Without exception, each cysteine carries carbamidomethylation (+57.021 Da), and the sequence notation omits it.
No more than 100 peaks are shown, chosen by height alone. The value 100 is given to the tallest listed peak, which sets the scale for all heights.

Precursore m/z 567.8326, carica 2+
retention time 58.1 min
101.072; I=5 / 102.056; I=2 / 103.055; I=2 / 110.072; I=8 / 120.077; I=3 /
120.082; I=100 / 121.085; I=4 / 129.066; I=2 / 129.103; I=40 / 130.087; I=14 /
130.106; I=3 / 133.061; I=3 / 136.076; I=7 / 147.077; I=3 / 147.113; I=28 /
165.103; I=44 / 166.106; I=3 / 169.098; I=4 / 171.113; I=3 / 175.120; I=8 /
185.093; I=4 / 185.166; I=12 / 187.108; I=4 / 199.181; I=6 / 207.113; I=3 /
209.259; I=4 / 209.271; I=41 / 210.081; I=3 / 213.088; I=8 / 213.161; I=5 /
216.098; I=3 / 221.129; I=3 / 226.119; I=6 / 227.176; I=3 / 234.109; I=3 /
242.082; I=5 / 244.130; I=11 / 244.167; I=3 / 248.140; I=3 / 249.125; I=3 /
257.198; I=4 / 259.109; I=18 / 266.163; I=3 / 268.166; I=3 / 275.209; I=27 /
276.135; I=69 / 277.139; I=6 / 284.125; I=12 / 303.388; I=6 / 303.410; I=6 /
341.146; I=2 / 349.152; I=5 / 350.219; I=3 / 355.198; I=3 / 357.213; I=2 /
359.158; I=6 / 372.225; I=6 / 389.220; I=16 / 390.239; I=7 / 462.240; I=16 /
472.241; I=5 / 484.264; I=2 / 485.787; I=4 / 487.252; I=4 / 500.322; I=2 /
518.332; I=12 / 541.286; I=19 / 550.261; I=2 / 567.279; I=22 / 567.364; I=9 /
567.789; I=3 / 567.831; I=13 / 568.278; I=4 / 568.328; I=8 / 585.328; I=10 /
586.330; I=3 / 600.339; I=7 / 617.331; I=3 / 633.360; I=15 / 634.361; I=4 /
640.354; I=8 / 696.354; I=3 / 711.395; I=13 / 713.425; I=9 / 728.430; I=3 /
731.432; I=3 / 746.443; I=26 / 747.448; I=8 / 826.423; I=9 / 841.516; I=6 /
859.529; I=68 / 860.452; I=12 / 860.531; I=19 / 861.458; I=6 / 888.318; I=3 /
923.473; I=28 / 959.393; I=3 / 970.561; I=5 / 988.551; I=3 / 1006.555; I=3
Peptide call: FQLIDKDKK, probability 99%
Molecular formula: C52H87N13O15
Precursor mass error: +5.4 ppm
Share of listed intensity explained: 59%
Bond coverage: 7 of 8
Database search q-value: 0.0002
Source protein: Glycerol-3-phosphate dehydrogenase (Gpo1, Q7K569)
Location: 626-634
Taxon: Drosophila melanogaster
Measured neutral mass: 1133.651 Da
Order not shown by the fragments: F1-Q2
Marked peaks:
147.113  y1
275.209  y2
390.239  y3
518.332  y4
633.360  y5
746.443  y6
859.529  y7
276.135  b2
389.220  b3
617.331  b5
860.452  b7
988.551  b8
129.103  y1-H2O
130.087  y1-NH3
257.198  y2-H2O
372.225  y3-H2O
500.322  y4-H2O
728.430  y6-H2O
841.516  y7-H2O
970.561  y8-NH3
485.787  y8-NH3^2
259.109  b2-NH3
248.140  a2
567.831  precursor^2
199.181  int LI-CO
227.176  int LI
244.130  int DK
357.213  int IDK
359.158  int DKD
472.241  int IDKD
487.252  int DKDK
101.072  imm. Q
120.082  imm. F
121.085  imm. F 13C
130.106  y1-H2O 13C
277.139  b2 13C
568.328  precursor^2 13C
634.361  y5 13C
747.448  y6 13C
860.531  y7 13C
861.458  b7 13C
Apparently also in the isolation window: VLPDAVGAHTR [z=2] - y1 175.120, b2 213.161, y4 484.264, y5 541.286, y6 640.354, y7 711.395, y8 826.423, y9 923.473

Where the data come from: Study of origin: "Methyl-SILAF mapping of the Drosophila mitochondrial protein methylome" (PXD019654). The biological source of the sample is Drosophila melanogaster. Enzyme used for proteolysis: trypsin. Fragmentation technique: HCD.